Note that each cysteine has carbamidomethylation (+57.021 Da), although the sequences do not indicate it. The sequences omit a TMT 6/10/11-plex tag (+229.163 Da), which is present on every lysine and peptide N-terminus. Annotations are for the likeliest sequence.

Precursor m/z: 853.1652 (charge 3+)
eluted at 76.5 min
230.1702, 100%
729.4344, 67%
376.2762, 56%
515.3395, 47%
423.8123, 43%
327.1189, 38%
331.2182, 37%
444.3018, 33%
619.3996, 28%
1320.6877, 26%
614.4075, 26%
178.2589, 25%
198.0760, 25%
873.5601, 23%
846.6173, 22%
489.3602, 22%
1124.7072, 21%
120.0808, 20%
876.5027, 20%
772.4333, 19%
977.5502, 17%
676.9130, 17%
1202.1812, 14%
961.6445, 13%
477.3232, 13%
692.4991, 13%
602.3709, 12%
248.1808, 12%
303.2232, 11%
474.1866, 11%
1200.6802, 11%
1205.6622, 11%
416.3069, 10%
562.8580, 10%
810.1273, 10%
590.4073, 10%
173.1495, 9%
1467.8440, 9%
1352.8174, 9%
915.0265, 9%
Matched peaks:
  230.1702 cleaved tag
  729.4344 b5
  376.2762 y1
  515.3395 b3
  423.8123 y3++
  331.2182 b1
  444.3018 b2
  619.3996 y6++
  1320.6877 b10
  614.4075 b4
  846.6173 y3
  489.3602 y2
  1124.7072 y5
  120.0808 F immonium
  876.5027 b6
  977.5502 b7
  676.9130 y7++
  961.6445 y4
  303.2232 a1
  1205.6622 b9
  416.3069 a2
  562.8580 y5++
  1467.8440 y8
  1352.8174 y7
  915.0265 y11++
Proposed sequence: TIAVDFTLDDIYDKIK - 0.99
PTMs: only the fixed ones
Mass error: +3.1 ppm
Intensity explained: 74%
Bond coverage: 15 of 15
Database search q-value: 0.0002
Precursor neutral mass: 2556.474 Da
Order taken from the database: none

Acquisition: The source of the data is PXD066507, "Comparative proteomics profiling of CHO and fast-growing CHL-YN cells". In terms of species, the sample is from Cricetulus griseus. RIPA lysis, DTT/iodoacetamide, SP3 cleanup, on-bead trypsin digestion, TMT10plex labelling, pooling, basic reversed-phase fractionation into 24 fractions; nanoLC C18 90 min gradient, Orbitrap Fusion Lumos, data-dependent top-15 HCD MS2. Sample conditions: tmt channels: CHO-K1-IgG cells, CHL-YN-IgG cells, lung tissue (triplicates); fraction: 12. Protease: trypsin. The instrument in this experiment was Orbitrap Fusion Lumos; ions were fragmented by HCD.